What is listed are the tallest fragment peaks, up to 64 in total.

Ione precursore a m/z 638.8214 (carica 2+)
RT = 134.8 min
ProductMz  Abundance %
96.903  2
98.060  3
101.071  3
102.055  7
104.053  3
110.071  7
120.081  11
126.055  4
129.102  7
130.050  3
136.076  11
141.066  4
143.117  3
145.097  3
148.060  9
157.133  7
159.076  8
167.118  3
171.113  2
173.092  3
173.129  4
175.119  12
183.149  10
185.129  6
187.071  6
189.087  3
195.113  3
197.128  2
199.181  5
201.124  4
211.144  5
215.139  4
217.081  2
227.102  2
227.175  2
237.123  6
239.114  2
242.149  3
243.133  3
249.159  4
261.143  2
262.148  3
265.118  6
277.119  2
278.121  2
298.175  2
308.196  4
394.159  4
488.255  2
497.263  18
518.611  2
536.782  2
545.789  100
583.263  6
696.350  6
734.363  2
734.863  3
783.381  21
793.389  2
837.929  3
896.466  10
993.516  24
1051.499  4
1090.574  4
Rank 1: GEPPLSLTC(cam)FR
Certainty: 0.99
Formula: C56H89N15O17S | Precursor error: +0.1 ppm | Bond coverage: 7 of 10 | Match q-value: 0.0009 | Precursor neutral mass: 1275.628 Da | Termini: one end was not made by the enzyme
Identified fragments: 175.119 = y1; 583.263 = y4; 696.350 = y5; 783.381 = y6; 896.466 = y7; 993.516 = y8; 497.263 = y8++; 1090.574 = y9; 545.789 = y9++; 187.071 = b2; 488.255 = y8-H2O++; 536.782 = y9-H2O++; 159.076 = a2; 167.118 = PP-CO internal; 173.129 = LS-CO internal; 183.149 = PL-CO internal; 195.113 = PP internal; 197.128 = LT-H2O internal; 201.124 = LS internal; 211.144 = PL internal; 215.139 = LT internal; 227.102 = EP internal; 298.175 = PLS internal; 308.196 = PPL internal; 102.055 = immonium E; 120.081 = immonium F

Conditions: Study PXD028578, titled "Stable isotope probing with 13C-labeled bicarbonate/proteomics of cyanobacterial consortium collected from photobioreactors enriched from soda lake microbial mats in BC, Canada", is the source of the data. Experimental condition: organism: cyanobacterial consortium (Candidatus Phormidium alkaliphilum with heterotrophic bacteria); material: cell pellet; treatment: 13C-bicarbonate (2% 13C); setting: stirred photobioreactor, 16:8 h light:dark. Protease used: trypsin. Fragmentation was carried out by HCD, with Q Exactive as the instrument.